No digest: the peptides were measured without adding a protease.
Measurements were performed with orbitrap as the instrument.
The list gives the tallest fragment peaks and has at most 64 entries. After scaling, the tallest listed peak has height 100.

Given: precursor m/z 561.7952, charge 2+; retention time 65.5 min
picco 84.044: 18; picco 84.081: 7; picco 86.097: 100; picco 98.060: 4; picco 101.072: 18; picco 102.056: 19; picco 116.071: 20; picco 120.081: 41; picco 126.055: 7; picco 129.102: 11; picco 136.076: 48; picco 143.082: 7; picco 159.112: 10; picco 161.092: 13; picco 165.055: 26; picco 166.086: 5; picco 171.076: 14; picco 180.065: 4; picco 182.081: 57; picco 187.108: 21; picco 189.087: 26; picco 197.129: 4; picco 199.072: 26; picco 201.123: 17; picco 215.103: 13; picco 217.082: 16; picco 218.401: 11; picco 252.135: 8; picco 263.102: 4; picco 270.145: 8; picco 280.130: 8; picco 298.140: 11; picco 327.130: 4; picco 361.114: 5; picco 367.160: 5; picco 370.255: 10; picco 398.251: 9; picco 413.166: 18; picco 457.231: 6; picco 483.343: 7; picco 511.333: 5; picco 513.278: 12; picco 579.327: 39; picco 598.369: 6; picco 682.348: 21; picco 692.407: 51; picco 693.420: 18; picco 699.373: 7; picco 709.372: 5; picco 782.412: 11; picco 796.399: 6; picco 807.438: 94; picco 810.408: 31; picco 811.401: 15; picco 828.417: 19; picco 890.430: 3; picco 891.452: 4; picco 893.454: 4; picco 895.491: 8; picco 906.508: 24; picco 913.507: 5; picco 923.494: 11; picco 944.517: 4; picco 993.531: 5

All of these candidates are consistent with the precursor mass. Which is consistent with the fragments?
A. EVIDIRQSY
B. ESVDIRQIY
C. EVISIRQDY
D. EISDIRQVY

Answer: B
Count the b and y ions that match: 3 for A, 8 for B, 2 for C and 2 for D.

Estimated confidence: 99%
Matched peaks:
y1 +Y: 182.081
y4 +RQI: 579.327
y5 +I: 692.407
y6 +D: 807.438
y7 +V: 906.508
y8 +S: 993.531
b2 +ES: 217.082
b7: 828.417
b2-H2O: 199.072
b3-H2O: 298.140
b4-H2O: 413.166
b6-H2O: 682.348
b7-H2O: 810.408
b7-NH3: 811.401
b8-H2O: 923.494
a1: 102.056
a2: 189.087
internal-SV-CO: 159.112
internal-SV: 187.108
internal-VD: 215.103
internal-IRQ: 398.251
internal-IRQI: 511.333
internal-DIRQ: 513.278
immonium E-H2O: 84.044
immonium L/I: 86.097
immonium Q: 101.072
immonium Y: 136.076